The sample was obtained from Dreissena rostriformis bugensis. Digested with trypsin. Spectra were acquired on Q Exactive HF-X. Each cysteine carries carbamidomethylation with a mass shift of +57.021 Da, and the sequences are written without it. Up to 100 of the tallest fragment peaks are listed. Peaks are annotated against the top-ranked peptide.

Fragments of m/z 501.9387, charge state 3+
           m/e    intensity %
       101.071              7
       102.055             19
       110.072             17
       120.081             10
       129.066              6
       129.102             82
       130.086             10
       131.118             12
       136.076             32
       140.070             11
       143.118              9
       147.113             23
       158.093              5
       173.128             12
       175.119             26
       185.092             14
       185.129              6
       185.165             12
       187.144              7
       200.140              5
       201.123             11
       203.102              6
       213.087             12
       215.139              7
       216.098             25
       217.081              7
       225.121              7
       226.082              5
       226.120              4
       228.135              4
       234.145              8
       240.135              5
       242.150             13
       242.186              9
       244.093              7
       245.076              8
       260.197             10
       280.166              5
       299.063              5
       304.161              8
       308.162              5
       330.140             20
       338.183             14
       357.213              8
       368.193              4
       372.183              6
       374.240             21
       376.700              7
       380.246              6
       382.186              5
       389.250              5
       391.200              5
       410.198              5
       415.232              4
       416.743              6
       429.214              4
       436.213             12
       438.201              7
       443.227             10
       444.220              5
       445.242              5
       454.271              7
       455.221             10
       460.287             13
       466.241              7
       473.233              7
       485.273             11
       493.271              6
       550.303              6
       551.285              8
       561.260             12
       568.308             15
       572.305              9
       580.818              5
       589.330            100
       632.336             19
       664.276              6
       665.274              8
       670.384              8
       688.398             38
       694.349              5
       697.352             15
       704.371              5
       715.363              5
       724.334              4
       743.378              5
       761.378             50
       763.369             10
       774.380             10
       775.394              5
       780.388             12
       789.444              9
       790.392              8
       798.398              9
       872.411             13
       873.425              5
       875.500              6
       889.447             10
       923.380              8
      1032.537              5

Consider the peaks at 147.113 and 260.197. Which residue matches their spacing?
The difference is 113.084, which corresponds to leucine or isoleucine (L/I), residue mass 113.084.

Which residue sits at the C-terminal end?
Residue: lysine (K).

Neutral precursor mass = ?
1502.794 Da, from (m/z − 1.00728) × 3.

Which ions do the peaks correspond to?
y_1 (147.113), y_2 (260.197), y_3 (374.240), y_5 (589.330), y_6 (688.398), y_7 (789.444), y_9 (1032.537), y_10 2+ (580.818), b_6 (715.363), y_1-H2O (129.102), y_1-NH3 (130.086), y_2-H2O (242.186), y_3-NH3 (357.213), y_4-NH3 (485.273), y_5-NH3 (572.305), y_6-H2O (670.384), b_2-H2O (213.087), b_5-H2O (568.308), b_6-H2O (697.352), b_7-H2O (798.398), a_1 (102.055), a_2 (203.102), int(SQN) (330.140), int(SQNL) (443.227), int(KNET) (473.233), Imm-Q (101.071)

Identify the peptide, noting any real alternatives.
ETLKNETVSQNLK
Estimated probability: 99%

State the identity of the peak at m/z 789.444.
Ion y_7 is the peak at m/z 789.444: the last 7 residues (TVSQNLK), charge 1+.

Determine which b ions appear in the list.
b6.

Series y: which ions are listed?
y1, y2, y3, y5, y6, y7, y9 and y10.